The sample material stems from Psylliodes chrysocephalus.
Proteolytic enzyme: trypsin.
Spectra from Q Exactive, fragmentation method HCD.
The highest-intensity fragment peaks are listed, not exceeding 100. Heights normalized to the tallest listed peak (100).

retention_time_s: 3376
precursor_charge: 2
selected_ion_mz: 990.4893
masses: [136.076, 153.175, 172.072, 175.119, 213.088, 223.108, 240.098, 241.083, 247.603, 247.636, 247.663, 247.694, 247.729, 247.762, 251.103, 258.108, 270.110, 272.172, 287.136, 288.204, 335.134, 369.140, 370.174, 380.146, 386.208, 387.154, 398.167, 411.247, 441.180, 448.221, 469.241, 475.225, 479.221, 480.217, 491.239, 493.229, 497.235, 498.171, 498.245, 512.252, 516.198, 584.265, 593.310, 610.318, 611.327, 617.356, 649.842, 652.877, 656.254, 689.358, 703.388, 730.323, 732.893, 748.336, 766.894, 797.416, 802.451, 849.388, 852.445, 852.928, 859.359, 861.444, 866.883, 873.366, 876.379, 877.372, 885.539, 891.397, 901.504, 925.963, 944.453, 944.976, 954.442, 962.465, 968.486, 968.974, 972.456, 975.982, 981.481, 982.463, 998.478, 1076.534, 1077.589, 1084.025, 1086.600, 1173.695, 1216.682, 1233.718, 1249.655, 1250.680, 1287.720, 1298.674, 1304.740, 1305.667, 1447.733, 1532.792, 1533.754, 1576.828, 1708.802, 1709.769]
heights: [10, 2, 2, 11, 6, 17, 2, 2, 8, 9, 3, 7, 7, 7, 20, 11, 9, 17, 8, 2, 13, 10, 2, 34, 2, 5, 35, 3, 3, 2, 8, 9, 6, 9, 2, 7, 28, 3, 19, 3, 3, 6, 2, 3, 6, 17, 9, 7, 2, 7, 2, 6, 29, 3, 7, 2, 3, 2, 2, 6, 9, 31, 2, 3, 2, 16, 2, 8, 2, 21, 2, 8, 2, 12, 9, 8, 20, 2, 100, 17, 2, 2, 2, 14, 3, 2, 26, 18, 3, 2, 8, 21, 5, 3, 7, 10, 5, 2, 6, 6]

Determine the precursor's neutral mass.
Using (m/z − 1.00728) × 2, the mass is 1978.964 Da.

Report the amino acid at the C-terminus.
Residue: arginine (R).

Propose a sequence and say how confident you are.
1. EEQEC(cam)APSFTFLLRPR (secure, 99%)

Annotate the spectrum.
mz,ion
175.119,y1+
272.172,y2+
1233.718,y10+
617.356,y10++
1304.740,y11+
652.877,y11++
732.893,y12++
797.416,y13++
861.444,y14++
925.963,y15++
387.154,b3+
516.198,b4+
1708.802,b14+
411.247,y3-NH3+
885.539,y7-NH3+
1216.682,y10-NH3+
1287.720,y11-NH3+
852.445,y14-H2O++
852.928,y14-NH3++
241.083,b2-H2O+
369.140,b3-H2O+
981.481,p-H2O++

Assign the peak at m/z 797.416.
m/z 797.416 is labelled y13++, which refers to the last 13 residues (ECAPSFTFLLRPR), charge 2+.

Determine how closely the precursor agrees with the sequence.
The calculated m/z is 990.4858, so the error is +3.5 ppm.